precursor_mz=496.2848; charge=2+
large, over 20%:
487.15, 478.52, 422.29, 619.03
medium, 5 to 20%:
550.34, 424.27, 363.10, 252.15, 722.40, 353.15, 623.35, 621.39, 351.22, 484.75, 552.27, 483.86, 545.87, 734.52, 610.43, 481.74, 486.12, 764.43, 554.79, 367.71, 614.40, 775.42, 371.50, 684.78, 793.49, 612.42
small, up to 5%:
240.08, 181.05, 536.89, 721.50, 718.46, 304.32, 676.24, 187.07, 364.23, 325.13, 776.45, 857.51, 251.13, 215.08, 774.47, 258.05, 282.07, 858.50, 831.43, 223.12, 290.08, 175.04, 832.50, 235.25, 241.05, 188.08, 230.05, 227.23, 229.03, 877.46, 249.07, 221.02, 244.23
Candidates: {"EQLAQAVAR[+6.0201]": "almost certain, 99%"}
Mods: a heavy SILAC label on R9 | Elemental formula: C35[13C]6H72N14O14 | Precursor error: -0.3 ppm | From protein: Vigilin (HDLBP, Q00341) | Protein positions: 275-283 | Residues whose order the peaks leave open: E1-Q2
Peak labels: 181.05: y1, 252.15: y2, 351.22: y3, 422.29: y4, 550.34: y5, 621.39: y6, 734.52: y7, 367.71: y7++, 258.05: b2, 240.08: b2-H2O, 353.15: b3-H2O, 424.27: b4-H2O, 552.27: b5-H2O, 623.35: b6-H2O, 722.40: b7-H2O, 793.49: b8-H2O, 487.15: prec-H2O++

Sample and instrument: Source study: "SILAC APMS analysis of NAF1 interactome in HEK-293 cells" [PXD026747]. This sample is of Homo sapiens origin. Recorded for this sample: strain: Flp-In T-REx 293; material: cells; time: 3 h induction. Peptides were produced with trypsin as the protease. Instrument: LTQ Orbitrap Elite. Fragment masses are of low resolution, good to about 0.5 m/z.